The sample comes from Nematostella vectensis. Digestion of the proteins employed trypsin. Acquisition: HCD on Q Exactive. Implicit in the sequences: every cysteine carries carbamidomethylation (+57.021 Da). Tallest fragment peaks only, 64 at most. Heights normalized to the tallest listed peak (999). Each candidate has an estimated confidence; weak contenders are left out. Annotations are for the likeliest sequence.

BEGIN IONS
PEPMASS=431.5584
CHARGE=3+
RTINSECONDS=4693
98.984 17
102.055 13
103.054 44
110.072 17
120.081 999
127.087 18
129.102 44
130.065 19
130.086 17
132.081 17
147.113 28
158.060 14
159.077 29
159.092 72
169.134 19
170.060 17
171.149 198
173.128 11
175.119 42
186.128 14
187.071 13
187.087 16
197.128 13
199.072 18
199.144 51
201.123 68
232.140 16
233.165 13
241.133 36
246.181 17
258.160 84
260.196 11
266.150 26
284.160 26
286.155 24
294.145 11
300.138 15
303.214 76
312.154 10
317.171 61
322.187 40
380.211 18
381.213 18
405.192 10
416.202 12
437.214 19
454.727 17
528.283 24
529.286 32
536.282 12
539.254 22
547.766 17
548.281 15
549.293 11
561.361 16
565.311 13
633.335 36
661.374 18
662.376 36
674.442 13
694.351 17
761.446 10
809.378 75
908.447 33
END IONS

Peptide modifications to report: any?
None.

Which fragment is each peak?
175.119: y1 +R
303.214: y2 +K
565.311: y4 +FD
694.351: y5 +E
809.378: y6 +D
405.192: y6++
908.447: y7 +V
454.727: y7++
547.766: y8++ +W
199.144: b2 +VV
548.281: y4-NH3
539.254: y8-NH3++
171.149: a2
258.160: int. VW-CO
286.155: int. VW
102.055: E immonium
120.081: F immonium
159.092: W immonium

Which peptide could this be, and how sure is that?
VVWVDEFDKR
Confidence in the match: very strong, 99%

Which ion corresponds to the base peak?
The peak at m/z 120.081 is F immonium: the immonium ion of phenylalanine.

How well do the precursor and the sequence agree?
The error is -2.1 ppm, given a calculated m/z of 431.5593.

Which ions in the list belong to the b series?
b2.

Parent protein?
RNA helicase (NEMVEDRAFT_v1g235676, A7SM49), residues 427 to 436 (other genes whose proteins hold it: 1).